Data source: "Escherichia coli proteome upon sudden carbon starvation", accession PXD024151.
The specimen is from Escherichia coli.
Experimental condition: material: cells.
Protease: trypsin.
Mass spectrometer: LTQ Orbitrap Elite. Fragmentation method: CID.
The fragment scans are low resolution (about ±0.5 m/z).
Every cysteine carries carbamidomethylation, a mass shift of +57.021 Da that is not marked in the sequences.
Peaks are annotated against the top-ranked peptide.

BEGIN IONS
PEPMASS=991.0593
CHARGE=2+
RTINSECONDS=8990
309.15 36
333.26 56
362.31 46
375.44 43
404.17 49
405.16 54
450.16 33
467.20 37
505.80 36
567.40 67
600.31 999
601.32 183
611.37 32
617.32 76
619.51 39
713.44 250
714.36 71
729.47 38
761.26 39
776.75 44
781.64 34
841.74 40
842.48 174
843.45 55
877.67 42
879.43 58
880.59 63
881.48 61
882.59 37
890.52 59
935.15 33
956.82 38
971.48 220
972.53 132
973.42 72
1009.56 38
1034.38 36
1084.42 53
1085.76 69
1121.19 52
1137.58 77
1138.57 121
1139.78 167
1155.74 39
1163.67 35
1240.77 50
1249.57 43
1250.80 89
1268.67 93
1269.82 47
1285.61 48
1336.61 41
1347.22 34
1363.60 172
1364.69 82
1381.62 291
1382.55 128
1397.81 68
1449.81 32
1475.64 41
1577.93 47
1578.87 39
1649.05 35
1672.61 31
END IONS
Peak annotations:
m/z 333.26: y3
m/z 404.17: y4
m/z 567.40: b6-NH3
m/z 600.31: y6
m/z 601.32: y6 isotope
m/z 713.44: y7
m/z 714.36: y7 isotope
m/z 842.48: y8
m/z 843.45: y8 isotope
m/z 879.43: b9-H2O
m/z 880.59: b9-NH3
m/z 971.48: y9
m/z 972.53: y9 isotope
m/z 1137.58: y11-H2O
m/z 1138.57: y11-NH3
m/z 1139.78: b11
m/z 1155.74: y11
m/z 1240.77: a12
m/z 1250.80: b12-H2O
m/z 1268.67: b12
m/z 1269.82: b12 isotope
m/z 1363.60: b13-H2O
m/z 1381.62: b13
m/z 1382.55: b13 isotope
m/z 1397.81: y13
m/z 1577.93: b15
m/z 1578.87: b15 isotope
Putative peptide: TVNGVILEALEEIPVAGTR, 99%
Chemical formula: C87H149N23O29 | Precursor mass error: +7.5 ppm | Matched intensity: 70% | Protein: UPF0053 inner membrane protein YfjD (yfjD, P37908) | Taxon: Escherichia coli | Order taken from the database: T1-I6, L7-E8, A9-L10, P14-V15, G17-R19